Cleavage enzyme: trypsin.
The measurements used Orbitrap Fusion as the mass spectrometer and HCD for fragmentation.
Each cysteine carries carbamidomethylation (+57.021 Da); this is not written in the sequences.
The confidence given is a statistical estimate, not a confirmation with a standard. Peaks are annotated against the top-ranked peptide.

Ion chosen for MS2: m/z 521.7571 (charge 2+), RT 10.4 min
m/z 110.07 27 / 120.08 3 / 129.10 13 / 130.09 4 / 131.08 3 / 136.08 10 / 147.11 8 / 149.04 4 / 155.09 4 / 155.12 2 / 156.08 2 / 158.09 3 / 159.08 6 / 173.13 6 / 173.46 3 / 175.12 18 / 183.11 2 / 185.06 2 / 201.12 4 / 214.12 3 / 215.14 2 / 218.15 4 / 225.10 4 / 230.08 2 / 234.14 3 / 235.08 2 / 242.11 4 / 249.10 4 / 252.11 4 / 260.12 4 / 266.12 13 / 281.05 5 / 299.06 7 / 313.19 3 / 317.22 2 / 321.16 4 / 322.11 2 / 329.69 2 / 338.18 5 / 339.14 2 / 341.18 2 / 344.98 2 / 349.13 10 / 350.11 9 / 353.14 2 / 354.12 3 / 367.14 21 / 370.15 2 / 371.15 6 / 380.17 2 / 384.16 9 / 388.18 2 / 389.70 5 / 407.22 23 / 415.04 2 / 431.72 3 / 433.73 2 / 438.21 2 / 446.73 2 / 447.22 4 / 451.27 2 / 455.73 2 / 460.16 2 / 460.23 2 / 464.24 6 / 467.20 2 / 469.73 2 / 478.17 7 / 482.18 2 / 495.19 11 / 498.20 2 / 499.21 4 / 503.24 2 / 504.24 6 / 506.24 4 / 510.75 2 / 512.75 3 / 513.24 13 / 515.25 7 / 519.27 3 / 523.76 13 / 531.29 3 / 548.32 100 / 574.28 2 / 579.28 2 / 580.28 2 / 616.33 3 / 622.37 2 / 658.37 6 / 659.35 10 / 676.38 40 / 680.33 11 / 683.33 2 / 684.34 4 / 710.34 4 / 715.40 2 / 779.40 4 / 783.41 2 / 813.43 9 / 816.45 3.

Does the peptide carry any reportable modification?
Nope.

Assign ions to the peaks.
y4 = 548.32, y5 = 676.38, H immonium = 110.07, y6++ = 407.22, b3 = 367.14, y1 = 175.12, prec-NH3++ = 513.24, int HQ = 266.12, b4 = 495.19, y5-NH3 = 659.35, Y immonium = 136.08, b3-H2O = 349.13, y6 = 813.43, b3-NH3 = 350.11, b4-NH3 = 478.17, y7++ = 464.24, y2 = 338.18, y2-NH3 = 321.16, int NH = 252.11, y1-NH3 = 158.09, y4-NH3 = 531.29, prec-H2O++ = 512.75, int NHQ = 380.17, y3 = 451.27, y7-NH3++ = 455.73, a4 = 467.20, a3 = 339.14, b2 = 230.08

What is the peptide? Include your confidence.
* DNHQPLYR: 99%

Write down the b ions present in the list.
b2, b3 and b4.